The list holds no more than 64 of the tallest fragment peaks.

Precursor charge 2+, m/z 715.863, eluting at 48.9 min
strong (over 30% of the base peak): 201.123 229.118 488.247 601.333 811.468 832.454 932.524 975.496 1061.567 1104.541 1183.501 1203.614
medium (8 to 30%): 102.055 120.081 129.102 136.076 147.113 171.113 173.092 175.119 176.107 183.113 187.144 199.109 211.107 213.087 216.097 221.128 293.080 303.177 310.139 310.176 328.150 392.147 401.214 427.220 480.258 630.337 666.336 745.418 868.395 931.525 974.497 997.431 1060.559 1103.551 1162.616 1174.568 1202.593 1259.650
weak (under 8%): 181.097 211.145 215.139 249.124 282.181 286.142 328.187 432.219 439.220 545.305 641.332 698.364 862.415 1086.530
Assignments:
102.055	a1
175.119	y1
201.123	a2
211.107	b2-H2O
229.118	b2
310.176	b3-H2O
328.187	b3
392.147	int. VEM(diox)
401.214	y3
427.220	int. LSPE
439.220	b4-H2O
488.247	y4
601.333	y5
811.468	y7
974.497	y8
1103.551	y9
Best match: EVVEM(diox)PLLSPER (0.90)
Calculated mass: 1429.7123 Da; Backbone bonds with an ion: 8 of 11; Taxon: Sordaria macrospora; Order taken from the database: E1-V2, P6-L7, P10-E11

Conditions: The sample material stems from Sordaria macrospora. Sample details: strain: R19027 (wild type); genotype: wild type; genome: PRJNA391581; material: mycelium; time: 7 days; medium: BMM liquid medium; method: trypsin digestion, pH 8. Cleaved with trypsin.